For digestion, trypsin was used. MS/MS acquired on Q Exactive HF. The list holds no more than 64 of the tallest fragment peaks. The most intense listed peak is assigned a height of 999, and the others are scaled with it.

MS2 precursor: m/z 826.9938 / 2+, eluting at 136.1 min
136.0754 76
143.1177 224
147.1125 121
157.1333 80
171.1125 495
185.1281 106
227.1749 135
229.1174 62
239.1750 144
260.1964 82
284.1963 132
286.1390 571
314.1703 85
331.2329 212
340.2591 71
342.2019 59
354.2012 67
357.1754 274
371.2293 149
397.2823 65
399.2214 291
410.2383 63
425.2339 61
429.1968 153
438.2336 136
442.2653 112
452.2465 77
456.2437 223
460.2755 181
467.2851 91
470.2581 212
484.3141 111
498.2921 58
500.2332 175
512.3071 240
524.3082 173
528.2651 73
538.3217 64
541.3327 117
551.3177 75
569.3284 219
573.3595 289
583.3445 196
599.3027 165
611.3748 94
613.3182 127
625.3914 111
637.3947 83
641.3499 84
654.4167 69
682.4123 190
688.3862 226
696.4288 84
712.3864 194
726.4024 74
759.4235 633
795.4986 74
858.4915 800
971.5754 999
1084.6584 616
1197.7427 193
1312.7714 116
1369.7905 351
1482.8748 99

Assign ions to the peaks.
[(143.1177, "a2"), (147.1125, "y1"), (157.1333, "int(AL-CO)"), (171.1125, "b2"), (185.1281, "int(AL)"), (227.1749, "int(LL)"), (229.1174, "int(DL)"), (260.1964, "y2"), (284.1963, "b3"), (286.1390, "int(LGD)"), (314.1703, "int(LEA)"), (331.2329, "y3"), (340.2591, "int(LLL)"), (342.2019, "int(DLL)"), (357.1754, "int(ALGD)"), (397.2823, "int(LLVA)"), (399.2214, "int(LGDL)"), (429.1968, "int(ADLE)"), (438.2336, "b5-H2O"), (442.2653, "y4-H2O"), (456.2437, "b5"), (460.2755, "y4"), (541.3327, "a6"), (551.3177, "b6-H2O"), (569.3284, "b6"), (573.3595, "y5"), (654.4167, "a7"), (682.4123, "b7"), (688.3862, "y6"), (759.4235, "y7"), (795.4986, "b8"), (858.4915, "y8"), (971.5754, "y9"), (1084.6584, "y10"), (1197.7427, "y11"), (1312.7714, "y12"), (1369.7905, "y13"), (1482.8748, "y14")]

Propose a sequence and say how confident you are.
  VALGDLLLVADLEAIK [0.99]

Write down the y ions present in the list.
y1, y2, y3, y4, y5, y6, y7, y8, y9, y10, y11, y12, y13 and y14.

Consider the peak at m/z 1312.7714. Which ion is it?
Assignment for m/z 1312.7714: y12, i.e. the last 12 residues (DLLLVADLEAIK), charge 1+.

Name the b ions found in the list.
b2, b3, b5, b6, b7 and b8.